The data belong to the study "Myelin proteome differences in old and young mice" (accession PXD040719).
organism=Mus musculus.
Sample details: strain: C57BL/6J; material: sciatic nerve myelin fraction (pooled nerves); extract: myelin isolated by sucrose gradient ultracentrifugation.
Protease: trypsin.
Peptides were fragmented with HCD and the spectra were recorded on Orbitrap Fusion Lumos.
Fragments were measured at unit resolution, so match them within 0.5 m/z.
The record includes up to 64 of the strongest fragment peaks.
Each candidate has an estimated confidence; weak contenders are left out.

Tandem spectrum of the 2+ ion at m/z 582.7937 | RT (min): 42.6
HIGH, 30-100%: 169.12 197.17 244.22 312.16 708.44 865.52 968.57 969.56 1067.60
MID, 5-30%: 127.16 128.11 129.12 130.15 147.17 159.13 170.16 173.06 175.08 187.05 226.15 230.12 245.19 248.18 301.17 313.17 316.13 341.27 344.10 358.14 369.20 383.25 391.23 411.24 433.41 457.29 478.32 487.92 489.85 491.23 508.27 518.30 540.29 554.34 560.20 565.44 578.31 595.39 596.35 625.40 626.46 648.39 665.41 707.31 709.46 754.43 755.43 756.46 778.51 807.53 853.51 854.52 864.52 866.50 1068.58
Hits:
#1 PVDVEFSFPK, 90%
Theoretical neutral mass: 1163.5863 Da
Mass error: -11.5 ppm
Cleavages seen: 9 of 9
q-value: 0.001
Protein match: Periaxin (Prx, O55103)
Protein positions: 153-162
Measured neutral mass: 1163.573 Da
Residues whose order the peaks leave open: none
Marked peaks: y1 (147.17) | y2 (244.22) | y3 (391.23) | y4 (478.32) | y5 (625.40) | y6 (754.43) | y7 (853.51) | y8 (968.57) | y9 (1067.60) | b2 (197.17) | b3 (312.16) | b4 (411.24) | b5 (540.29) | y1-H2O (129.12) | y2-H2O (226.15) | a2 (169.12) | a4 (383.25) | y5 iso1 (626.46) | y6 iso1 (755.43) | y7 iso1 (854.52) | y8 iso1 (969.56) | y9 iso1 (1068.58)